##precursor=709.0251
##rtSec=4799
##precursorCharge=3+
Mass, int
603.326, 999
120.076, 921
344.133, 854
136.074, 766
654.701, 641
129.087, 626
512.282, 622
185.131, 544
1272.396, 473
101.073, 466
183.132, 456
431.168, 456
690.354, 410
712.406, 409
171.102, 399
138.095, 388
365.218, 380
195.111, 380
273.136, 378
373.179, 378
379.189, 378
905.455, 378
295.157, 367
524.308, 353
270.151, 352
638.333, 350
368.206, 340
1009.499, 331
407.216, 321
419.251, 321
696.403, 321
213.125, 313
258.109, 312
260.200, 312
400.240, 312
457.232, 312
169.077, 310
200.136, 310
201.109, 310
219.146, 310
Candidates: {"LANDSYQLVFGQVSPMDLK": "60%"}
Neutral mass: 2124.053 Da
Labelled peaks: 260.200 (y2), 603.326 (y5), 690.354 (y6), 185.131 (b2), 905.455 (y16-NH3²⁺), 136.074 (imm. Y)

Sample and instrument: organism=Corynebacterium glutamicum ATCC 13032. Recorded for this sample: strain: ATCC 13032; genotype: wild type; material: cells; medium: glucose minimal medium; time: late exponential phase; treatment: regular iron; dose: 36 µM iron. Digestion protease: trypsin. Instrument for these spectra: TripleTOF 6600.